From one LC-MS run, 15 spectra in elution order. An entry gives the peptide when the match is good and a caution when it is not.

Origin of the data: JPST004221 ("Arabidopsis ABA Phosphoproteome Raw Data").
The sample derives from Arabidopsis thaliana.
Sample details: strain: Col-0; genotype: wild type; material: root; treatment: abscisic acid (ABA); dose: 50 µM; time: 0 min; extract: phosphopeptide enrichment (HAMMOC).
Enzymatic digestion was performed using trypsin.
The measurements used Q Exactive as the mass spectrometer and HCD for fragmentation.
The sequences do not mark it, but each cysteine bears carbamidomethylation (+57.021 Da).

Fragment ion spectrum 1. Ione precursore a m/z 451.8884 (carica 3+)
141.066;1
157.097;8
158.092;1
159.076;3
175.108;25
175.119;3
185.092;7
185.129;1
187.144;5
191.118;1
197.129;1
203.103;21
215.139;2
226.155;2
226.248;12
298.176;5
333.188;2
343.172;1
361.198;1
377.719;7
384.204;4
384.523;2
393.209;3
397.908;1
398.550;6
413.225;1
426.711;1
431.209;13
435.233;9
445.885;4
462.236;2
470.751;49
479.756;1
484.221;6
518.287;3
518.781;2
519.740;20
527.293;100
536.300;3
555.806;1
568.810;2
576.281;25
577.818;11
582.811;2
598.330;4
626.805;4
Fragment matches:
- 175.119: y1+
- 333.188: y3+
- 426.711: y7++
- 484.221: y8++
- 519.740: y9++
- 576.281: y10++
- 384.523: y10+++
- 626.805: y11++
- 203.103: b2+
- 158.092: y1-NH3+
- 598.330: y6-H3PO4+
- 377.719: y7-H3PO4++
- 435.233: y8-H3PO4++
- 470.751: y9-H3PO4++
- 527.293: y10-H3PO4++
- 577.818: y11-H3PO4++
- 185.092: b2-H2O+
- 298.176: b3-H2O+
- 175.108: a2+
- 445.885: p-H2O+++
- 141.066: internal AS-H2O
- 159.076: internal AS
- 185.129: internal LA
- 187.144: internal TL-CO
- 197.129: internal PV
- 215.139: internal TL
- 343.172: internal ADR
ID: TTLADRPVS[Phospho]ASR
Probability correct: 95%
Theoretical neutral mass: 1352.6449 Da
Precursor error: -1.2 ppm
From protein: Flocculation FLO11-like protein (AXX17_At3g08590, A0A384L0R7)
Protein positions: 313-324
Taxon: Arabidopsis thaliana
Order not shown by the fragments: R6-S9, A10-S11

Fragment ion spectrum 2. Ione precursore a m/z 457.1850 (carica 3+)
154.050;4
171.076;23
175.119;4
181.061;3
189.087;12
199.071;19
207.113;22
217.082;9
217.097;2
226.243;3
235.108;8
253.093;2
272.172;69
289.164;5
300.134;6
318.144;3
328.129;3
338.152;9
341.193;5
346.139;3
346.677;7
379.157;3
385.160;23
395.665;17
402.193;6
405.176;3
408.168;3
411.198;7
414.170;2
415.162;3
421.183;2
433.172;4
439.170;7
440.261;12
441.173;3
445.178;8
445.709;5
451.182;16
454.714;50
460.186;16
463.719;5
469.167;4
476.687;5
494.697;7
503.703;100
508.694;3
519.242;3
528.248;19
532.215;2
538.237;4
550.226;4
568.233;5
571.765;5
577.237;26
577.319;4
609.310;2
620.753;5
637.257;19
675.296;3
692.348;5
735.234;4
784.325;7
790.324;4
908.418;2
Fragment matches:
- 175.119: y1+
- 272.172: y2+
- 439.170: y3+
- 538.237: y4+
- 675.296: y5+
- 338.152: y5++
- 790.324: y6+
- 395.665: y6++
- 460.186: y7++
- 503.703: y8++
- 577.237: y9++
- 385.160: y9+++
- 620.753: y10++
- 414.170: y10+++
- 217.082: b2+
- 451.182: b4+
- 341.193: y3-H3PO4+
- 440.261: y4-H3PO4+
- 577.319: y5-H3PO4+
- 289.164: y5-H3PO4++
- 692.348: y6-H3PO4+
- 346.677: y6-H3PO4++
- 411.198: y7-H3PO4++
- 908.418: y8-H3PO4+
- 454.714: y8-H3PO4++
- 494.697: y8-H2O++
- 528.248: y9-H3PO4++
- 568.233: y9-H2O++
- 571.765: y10-H3PO4++
- 199.071: b2-H2O+
- 346.139: b3-H2O+
- 433.172: b4-H2O+
- 189.087: a2+
- 207.113: internal SF-CO
- 217.097: internal SF-H2O
- 235.108: internal SF
- 253.093: internal DH
- 469.167: internal SEDH
ID: ESFSEDHVS[Phospho]PR
Probability correct: 99%
Theoretical neutral mass: 1368.5347 Da
Precursor error: -1.1 ppm
Order not shown by the fragments: none

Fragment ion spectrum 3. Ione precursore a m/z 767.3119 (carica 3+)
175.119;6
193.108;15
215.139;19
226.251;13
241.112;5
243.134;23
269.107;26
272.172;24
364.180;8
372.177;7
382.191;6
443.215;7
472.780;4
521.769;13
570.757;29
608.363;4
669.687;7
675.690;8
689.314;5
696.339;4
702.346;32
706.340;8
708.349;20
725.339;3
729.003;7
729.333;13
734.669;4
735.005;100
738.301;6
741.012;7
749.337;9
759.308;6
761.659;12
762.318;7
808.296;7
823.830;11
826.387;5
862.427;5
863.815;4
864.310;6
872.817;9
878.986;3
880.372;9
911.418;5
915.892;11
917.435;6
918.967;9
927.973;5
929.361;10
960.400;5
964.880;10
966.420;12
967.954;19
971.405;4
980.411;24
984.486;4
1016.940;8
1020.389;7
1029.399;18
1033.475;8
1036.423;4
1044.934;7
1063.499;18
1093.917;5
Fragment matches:
- 175.119: y1+
- 808.296: y12++
- 872.817: y13++
- 929.361: y14++
- 964.880: y15++
- 1029.399: y16++
- 1093.917: y17++
- 243.134: b2+
- 372.177: b3+
- 443.215: b4+
- 759.308: y12-H3PO4++
- 823.830: y13-H3PO4++
- 863.815: y13-H2O++
- 864.310: y13-NH3++
- 880.372: y14-H3PO4++
- 915.892: y15-H3PO4++
- 980.411: y16-H3PO4++
- 1020.389: y16-H2O++
- 1044.934: y17-H3PO4++
- 215.139: a2+
ID: IEEALENNEEES[Phospho]REEEDR
Probability correct: 90%
Theoretical neutral mass: 2298.9125 Da
Precursor error: +0.6 ppm
Order not shown by the fragments: N7-D17

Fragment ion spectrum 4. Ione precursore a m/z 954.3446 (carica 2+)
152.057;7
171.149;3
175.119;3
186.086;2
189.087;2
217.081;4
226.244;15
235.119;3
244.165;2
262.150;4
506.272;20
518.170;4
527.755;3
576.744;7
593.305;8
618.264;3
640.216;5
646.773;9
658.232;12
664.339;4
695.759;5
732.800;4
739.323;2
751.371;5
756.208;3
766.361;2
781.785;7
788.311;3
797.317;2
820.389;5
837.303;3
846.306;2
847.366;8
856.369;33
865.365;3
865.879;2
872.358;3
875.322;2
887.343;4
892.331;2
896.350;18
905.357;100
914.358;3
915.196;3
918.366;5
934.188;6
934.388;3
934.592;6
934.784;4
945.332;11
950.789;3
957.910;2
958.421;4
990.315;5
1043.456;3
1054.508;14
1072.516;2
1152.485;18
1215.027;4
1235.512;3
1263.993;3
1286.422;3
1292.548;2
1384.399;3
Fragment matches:
- 175.119: y1+
- 262.150: y2+
- 506.272: y4+
- 593.305: y5+
- 664.339: y6+
- 751.371: y7+
- 918.366: y8+
- 1152.485: y10+
- 576.744: y10++
- 695.759: y12++
- 781.785: y14++
- 846.306: y15++
- 217.081: b2+
- 518.170: b5+
- 756.208: b7+
- 990.315: b9+
- 820.389: y8-H3PO4+
- 1054.508: y10-H3PO4+
- 527.755: y10-H3PO4++
- 1235.512: y11-H3PO4+
- 618.264: y11-H3PO4++
- 1292.548: y12-H3PO4+
- 646.773: y12-H3PO4++
- 732.800: y14-H3PO4++
- 797.317: y15-H3PO4++
- 837.303: y15-H2O++
- 658.232: b7-H3PO4+
- 892.331: b9-H3PO4+
- 1384.399: b13-H2O+
- 189.087: a2+
- 905.357: p-H3PO4++
- 945.332: p-H2O++
- 235.119: internal PH
ID: SEEGDGT[Phospho]PHS[Phospho]SASPFSR
Probability correct: 95%
Other candidates: SEEGDGT[Phospho]PHSS[Phospho]ASPFSR 5%
The site of the modification is ambiguous.
Theoretical neutral mass: 1906.6772 Da
Precursor error: -1.3 ppm
Order not shown by the fragments: S1-E2, G4-D5, G6-T7, P8-H9, P14-F15

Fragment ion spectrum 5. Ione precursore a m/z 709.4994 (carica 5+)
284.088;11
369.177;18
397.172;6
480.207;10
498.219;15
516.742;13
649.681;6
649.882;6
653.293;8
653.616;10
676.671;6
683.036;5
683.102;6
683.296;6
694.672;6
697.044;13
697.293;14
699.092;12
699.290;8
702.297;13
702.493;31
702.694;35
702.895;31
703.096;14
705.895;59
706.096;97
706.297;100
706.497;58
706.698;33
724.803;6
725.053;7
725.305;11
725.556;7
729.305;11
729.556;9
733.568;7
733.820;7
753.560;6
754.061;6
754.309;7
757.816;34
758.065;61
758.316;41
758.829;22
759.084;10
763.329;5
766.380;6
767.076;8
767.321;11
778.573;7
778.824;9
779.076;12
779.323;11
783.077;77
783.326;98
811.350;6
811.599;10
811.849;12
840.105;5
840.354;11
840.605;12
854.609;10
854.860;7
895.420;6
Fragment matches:
- 653.293: y5+
- 766.380: y6+
- 895.420: y7+
- 516.742: y8++
- 284.088: b3-H2O+
- 397.172: b4-H2O+
- 498.219: b5-H2O+
- 705.895: p-H2O^5
- 706.096: p-NH3^5
- 706.297: p-NH3^5 13C
- 706.497: p-NH3^5 13C2
- 706.698: p-NH3^5 13C3
ID: EGDLTNEGHS[Phospho]DEDRSQGAEEFKHEITETM[Oxidation]R
Probability correct: 30%
Other candidates: EGDLTNEGHSDEDRS[Phospho]QGAEEFKHEITETM[Oxidation]R 20%; EGDLT[Phospho]NEGHSDEDRSQGAEEFKHEITETM[Oxidation]R 10%
The site of the modification is ambiguous.

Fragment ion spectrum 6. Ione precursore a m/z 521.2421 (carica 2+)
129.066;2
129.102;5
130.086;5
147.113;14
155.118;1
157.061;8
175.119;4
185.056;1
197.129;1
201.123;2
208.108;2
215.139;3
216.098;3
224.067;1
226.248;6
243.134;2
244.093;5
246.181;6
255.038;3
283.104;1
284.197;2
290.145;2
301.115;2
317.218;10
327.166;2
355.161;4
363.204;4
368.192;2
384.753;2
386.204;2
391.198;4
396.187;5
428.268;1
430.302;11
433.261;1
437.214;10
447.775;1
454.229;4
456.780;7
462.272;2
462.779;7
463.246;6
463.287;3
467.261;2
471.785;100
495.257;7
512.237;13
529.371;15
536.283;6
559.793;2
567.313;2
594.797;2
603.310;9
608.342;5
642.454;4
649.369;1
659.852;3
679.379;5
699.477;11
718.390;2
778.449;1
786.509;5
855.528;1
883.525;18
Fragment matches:
- 175.119: y1+
- 290.145: y2+
- 437.214: y3+
- 536.283: y4+
- 649.369: y5+
- 718.390: y6-H3PO4+
- 208.108: b2-H2O+
- 512.237: p-H2O++
ID: QPS[Phospho]LVFDR
Probability correct: 90%
Theoretical neutral mass: 1040.4692 Da
Precursor error: +0.4 ppm
Order not shown by the fragments: Q1-S3

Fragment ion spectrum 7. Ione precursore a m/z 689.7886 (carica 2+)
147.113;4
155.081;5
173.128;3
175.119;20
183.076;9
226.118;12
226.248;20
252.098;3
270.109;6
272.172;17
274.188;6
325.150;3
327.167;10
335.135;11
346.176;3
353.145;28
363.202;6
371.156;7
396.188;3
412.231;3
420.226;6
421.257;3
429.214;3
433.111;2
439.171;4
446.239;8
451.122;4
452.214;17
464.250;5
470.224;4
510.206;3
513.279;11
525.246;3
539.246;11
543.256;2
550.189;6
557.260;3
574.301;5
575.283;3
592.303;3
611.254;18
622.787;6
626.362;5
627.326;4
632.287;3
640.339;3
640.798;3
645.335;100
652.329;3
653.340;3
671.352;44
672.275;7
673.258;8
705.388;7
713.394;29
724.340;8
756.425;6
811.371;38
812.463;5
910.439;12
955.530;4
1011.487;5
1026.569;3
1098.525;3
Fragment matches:
- 175.119: y1+
- 272.172: y2+
- 439.171: y3+
- 510.206: y4+
- 611.254: y5+
- 724.340: y6+
- 811.371: y7+
- 910.439: y8+
- 1011.487: y9+
- 1098.525: y10+
- 412.231: y4-H3PO4+
- 513.279: y5-H3PO4+
- 626.362: y6-H3PO4+
- 713.394: y7-H3PO4+
- 812.463: y8-H3PO4+
- 183.076: b2-H3PO4+
- 270.109: b3-H3PO4+
- 371.156: b4-H3PO4+
- 451.122: b4-H2O+
- 470.224: b5-H3PO4+
- 550.189: b5-H2O+
- 557.260: b6-H3PO4+
- 640.798: p-H3PO4++
ID: [Acetyl]-S[Phospho]ASTVSITAS[Phospho]PR
Probability correct: 85%
Other candidates: [Acetyl]-SAS[Phospho]TVSITAS[Phospho]PR 10%
The site of the modification is ambiguous.
Theoretical neutral mass: 1377.5578 Da
Precursor error: +3.5 ppm
Order not shown by the fragments: S1-A2

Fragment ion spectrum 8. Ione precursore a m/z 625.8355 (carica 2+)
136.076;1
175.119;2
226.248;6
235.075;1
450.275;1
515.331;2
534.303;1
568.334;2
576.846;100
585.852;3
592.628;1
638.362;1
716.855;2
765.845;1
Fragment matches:
- 175.119: y1+
- 515.331: y5+
- 450.275: y8++
- 638.362: b6-H3PO4+
- 576.846: p-H3PO4++
ID: LAS[Phospho]RLDAVVAR
Probability correct: 90%
Theoretical neutral mass: 1249.6544 Da
Precursor error: +1.6 ppm
From protein: ESCRT-related protein CHMP1B (CHMP1B, Q9SSM4)
Protein positions: 71-81
Taxon: Arabidopsis thaliana
Order not shown by the fragments: L1-S3, R4-D6, A7-A10

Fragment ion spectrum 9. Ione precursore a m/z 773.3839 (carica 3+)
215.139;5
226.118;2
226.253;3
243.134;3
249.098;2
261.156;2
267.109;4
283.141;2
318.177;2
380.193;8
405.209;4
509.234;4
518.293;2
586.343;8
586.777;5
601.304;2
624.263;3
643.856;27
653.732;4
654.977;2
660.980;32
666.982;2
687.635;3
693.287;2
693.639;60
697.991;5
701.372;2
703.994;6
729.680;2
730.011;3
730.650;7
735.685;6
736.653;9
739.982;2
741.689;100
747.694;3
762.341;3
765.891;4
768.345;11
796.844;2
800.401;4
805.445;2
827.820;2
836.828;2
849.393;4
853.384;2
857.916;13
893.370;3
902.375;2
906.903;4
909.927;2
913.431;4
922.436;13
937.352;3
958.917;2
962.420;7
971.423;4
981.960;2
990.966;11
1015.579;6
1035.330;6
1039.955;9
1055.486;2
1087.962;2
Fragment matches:
- 601.304: y6+
- 586.777: y11++
ID: VGIPNQPQPSQPPS[Phospho]PIPANGSR
Probability correct: 55%

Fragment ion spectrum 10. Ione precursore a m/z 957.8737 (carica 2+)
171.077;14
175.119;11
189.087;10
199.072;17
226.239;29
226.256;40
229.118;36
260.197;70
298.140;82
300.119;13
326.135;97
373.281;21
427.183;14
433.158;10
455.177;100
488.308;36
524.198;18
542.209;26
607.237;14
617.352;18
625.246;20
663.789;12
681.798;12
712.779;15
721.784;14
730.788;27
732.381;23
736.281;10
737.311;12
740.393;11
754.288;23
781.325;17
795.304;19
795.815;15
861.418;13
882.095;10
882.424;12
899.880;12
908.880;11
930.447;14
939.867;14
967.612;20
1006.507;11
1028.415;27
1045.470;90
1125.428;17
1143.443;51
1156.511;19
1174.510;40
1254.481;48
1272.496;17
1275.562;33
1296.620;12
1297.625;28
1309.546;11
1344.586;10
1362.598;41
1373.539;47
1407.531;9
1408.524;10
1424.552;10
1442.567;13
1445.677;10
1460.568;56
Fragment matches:
- 260.197: y2+
- 373.281: y3+
- 488.308: y4+
- 617.352: y5+
- 732.381: y6+
- 861.418: y7+
- 1028.415: y8+
- 1143.443: y9+
- 1272.496: y10+
- 1373.539: y11+
- 1460.568: y12+
- 730.788: y12++
- 795.304: y13++
- 326.135: b3+
- 455.177: b4+
- 542.209: b5+
- 930.447: y8-H3PO4+
- 1045.470: y9-H3PO4+
- 1125.428: y9-H2O+
- 1174.510: y10-H3PO4+
- 1254.481: y10-H2O+
- 1275.562: y11-H3PO4+
- 1362.598: y12-H3PO4+
- 1442.567: y12-H2O+
- 681.798: y12-H3PO4++
- 721.784: y12-H2O++
- 524.198: b5-H2O+
- 625.246: b6-H2O+
- 754.288: b7-H2O+
- 199.072: a2+
- 298.140: a3+
- 427.183: a4+
- 908.880: p-H3PO4++
- 171.077: internal ST-H2O
- 189.087: internal ST
- 229.118: internal VE
- 433.158: internal STED
ID: [Gln->pyro-Glu]-QDVESTEDS[Phospho]EDEDILK
Probability correct: 99%
Theoretical neutral mass: 1913.7303 Da
Precursor error: +1.3 ppm
Order not shown by the fragments: Q1-V3, L15-K16

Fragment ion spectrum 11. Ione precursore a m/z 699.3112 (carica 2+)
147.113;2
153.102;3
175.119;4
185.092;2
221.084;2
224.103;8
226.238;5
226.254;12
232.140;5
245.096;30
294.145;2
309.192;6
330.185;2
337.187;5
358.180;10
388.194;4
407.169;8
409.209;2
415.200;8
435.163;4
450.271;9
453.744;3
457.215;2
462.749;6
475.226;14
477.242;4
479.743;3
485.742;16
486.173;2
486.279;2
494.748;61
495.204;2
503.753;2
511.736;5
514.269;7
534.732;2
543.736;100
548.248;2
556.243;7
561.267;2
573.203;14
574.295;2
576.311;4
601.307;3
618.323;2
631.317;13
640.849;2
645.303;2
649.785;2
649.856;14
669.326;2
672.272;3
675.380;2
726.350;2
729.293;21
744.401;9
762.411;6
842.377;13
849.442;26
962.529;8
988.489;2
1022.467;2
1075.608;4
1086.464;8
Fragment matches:
- 175.119: y1+
- 232.140: y2+
- 486.173: y4+
- 573.203: y5+
- 672.272: y6+
- 729.293: y7+
- 842.377: y8+
- 1086.464: y10+
- 543.736: y10++
- 409.209: b4+
- 556.243: b5+
- 669.326: b6+
- 726.350: b7+
- 388.194: y4-H3PO4+
- 475.226: y5-H3PO4+
- 574.295: y6-H3PO4+
- 631.317: y7-H3PO4+
- 744.401: y8-H3PO4+
- 988.489: y10-H3PO4+
- 1022.467: y10-CH4SO+
- 494.748: y10-H3PO4++
- 511.736: y10-CH4SO++
- 534.732: y10-H2O++
- 294.145: b3-H2O+
- 185.092: a2+
- 245.096: internal PM[Oxidation]
- 358.180: internal PM[Oxidation]L
- 415.200: internal PM[Oxidation]LG
- 514.269: internal PM[Oxidation]LGV
ID: [Gln->pyro-Glu]-QTVPM[Oxidation]LGVSSS[Phospho]GR
Probability correct: 60%
Other candidates: [Gln->pyro-Glu]-QTVPM[Oxidation]LGVSS[Phospho]SGR 35%
The site of the modification is ambiguous.

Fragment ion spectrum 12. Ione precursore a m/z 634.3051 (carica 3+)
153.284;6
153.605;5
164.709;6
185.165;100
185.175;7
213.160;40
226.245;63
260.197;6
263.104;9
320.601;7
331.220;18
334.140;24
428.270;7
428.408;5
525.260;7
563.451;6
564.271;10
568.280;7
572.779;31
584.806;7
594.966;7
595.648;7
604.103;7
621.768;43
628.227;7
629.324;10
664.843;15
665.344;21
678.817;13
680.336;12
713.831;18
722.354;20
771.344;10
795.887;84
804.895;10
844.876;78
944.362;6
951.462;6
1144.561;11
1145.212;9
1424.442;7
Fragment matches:
- 331.220: y2+
- 621.768: y10++
- 713.831: y12++
- 771.344: y13++
- 844.876: y14++
- 213.160: b2+
- 1144.561: y10-H3PO4+
- 572.779: y10-H3PO4++
- 629.324: y11-H3PO4++
- 664.843: y12-H3PO4++
- 722.354: y13-H3PO4++
- 795.887: y14-H3PO4++
- 185.165: a2+
- 263.104: internal FD
- 334.140: internal FDA
- 665.344: y12-H3PO4++ 13C
ID: VIFDALPTS[Phospho]QATMDRR
Probability correct: 40%
Other candidates: VIFDALPTSQAT[Phospho]MDRR 25%; VIFDALPT[Phospho]SQATMDRR 20%
The site of the modification is ambiguous.

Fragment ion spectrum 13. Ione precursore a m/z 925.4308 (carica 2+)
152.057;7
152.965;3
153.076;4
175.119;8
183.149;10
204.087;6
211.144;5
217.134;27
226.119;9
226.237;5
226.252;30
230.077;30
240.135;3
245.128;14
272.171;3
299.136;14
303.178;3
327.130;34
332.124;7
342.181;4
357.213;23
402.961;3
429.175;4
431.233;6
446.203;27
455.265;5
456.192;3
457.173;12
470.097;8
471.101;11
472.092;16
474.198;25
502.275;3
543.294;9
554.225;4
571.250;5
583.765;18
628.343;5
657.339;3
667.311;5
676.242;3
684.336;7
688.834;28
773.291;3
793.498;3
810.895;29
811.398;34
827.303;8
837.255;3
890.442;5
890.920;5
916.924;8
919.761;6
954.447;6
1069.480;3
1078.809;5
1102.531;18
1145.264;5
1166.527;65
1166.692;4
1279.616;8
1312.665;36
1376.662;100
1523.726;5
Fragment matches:
- 175.119: y1+
- 303.178: y2+
- 431.233: y3+
- 502.275: y4+
- 954.447: y8+
- 1069.480: y9+
- 1166.527: y10+
- 583.765: y10++
- 1279.616: y11+
- 1376.662: y12+
- 688.834: y12++
- 1523.726: y13+
- 810.895: y14++
- 230.077: b2+
- 327.130: b3+
- 474.198: b4+
- 571.250: b5+
- 684.336: b6+
- 890.442: y8-CH4SO+
- 1102.531: y10-CH4SO+
- 1312.665: y12-CH4SO+
- 456.192: b4-H2O+
- 457.173: b4-NH3+
- 554.225: b5-NH3+
- 667.311: b6-NH3+
- 299.136: a3+
- 446.203: a4+
- 916.924: p-NH3++
- 183.149: internal PL-CO
- 211.144: internal PL
- 217.134: internal PF-CO
- 245.128: internal PF
- 342.181: internal PFP
- 455.265: internal PFPL
- 811.398: y14++ 13C
ID: DNPFPLPDAYM[Oxidation]AAQQR
Probability correct: 99%
Theoretical neutral mass: 1848.8465 Da
Precursor error: +0.3 ppm
Order not shown by the fragments: D1-N2, A9-A12

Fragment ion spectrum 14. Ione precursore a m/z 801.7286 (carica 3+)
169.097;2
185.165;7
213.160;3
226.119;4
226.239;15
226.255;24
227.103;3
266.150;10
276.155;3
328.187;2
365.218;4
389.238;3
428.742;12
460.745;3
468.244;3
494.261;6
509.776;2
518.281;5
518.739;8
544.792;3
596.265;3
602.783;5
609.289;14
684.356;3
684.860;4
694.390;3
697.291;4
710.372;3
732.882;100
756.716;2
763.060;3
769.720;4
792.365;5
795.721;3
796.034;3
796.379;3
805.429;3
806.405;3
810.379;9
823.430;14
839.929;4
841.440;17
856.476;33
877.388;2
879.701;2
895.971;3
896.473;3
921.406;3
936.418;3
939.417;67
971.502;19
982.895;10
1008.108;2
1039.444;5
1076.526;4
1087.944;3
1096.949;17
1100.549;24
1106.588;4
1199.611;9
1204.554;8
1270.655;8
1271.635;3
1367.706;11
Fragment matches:
- 276.155: y2+
- 389.238: y3+
- 518.281: y4+
- 856.476: y7+
- 428.742: y7++
- 971.502: y8+
- 1100.549: y9+
- 1199.611: y10+
- 1270.655: y11+
- 1367.706: y12+
- 684.356: y12++
- 732.882: y13++
- 697.291: b6+
- 810.379: b7+
- 939.417: b8+
- 518.739: b9++
- 1204.554: b11+
- 602.783: b11++
- 792.365: b7-H2O+
- 841.440: b8-H3PO4+
- 921.406: b8-H2O+
- 1106.588: b11-H3PO4+
- 795.721: p-H2O+++
- 169.097: internal PA
- 226.119: internal PQ
- 227.103: internal EP
- 266.150: internal PPA
- 365.218: internal PPAV
- 468.244: internal PQIE
- 494.261: internal PPAVE
- 609.289: internal PPAVED
- 710.372: internal PQIELE
- 684.860: y12++ 13C
ID: KVSS[Phospho]QSIEPPAVEDPQIELEK
Probability correct: 50%
Other candidates: KVS[Phospho]SQSIEPPAVEDPQIELEK 40%; KVSSQS[Phospho]IEPPAVEDPQIELEK 5%
The site of the modification is ambiguous.

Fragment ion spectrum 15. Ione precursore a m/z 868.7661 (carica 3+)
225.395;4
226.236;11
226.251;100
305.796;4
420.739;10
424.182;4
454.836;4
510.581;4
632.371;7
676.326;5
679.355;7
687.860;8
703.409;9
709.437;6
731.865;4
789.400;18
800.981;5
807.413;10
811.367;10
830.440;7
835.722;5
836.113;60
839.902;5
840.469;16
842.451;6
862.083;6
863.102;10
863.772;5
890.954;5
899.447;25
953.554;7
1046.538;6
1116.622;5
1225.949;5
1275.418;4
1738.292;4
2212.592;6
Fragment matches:
- 632.371: y6+
- 703.409: y7+
- 840.469: y8+
- 420.739: y8++
- 953.554: y9+
- 1116.622: y10+
- 687.860: y14++
- 899.447: y19++
- 807.413: b7+
- 709.437: b7-H3PO4+
- 789.400: b7-H2O+
- 836.113: p-H3PO4+++
- 863.102: p-NH3+++
- 424.182: internal PGGPD
ID: RGS[Phospho]IISIPGGPDGGGSYIHASALVSR
Probability correct: 85%
Other candidates: RGSIIS[Phospho]IPGGPDGGGSYIHASALVSR 5%
The site of the modification is ambiguous.
Theoretical neutral mass: 2603.2857 Da
Precursor error: -3.5 ppm
From protein: Monosaccharide-sensing protein 1 (MSSP1, Q96290)
Protein positions: 448-473
Taxon: Arabidopsis thaliana
Order not shown by the fragments: R1-I7, P8-D12, G13-S16, S21-R26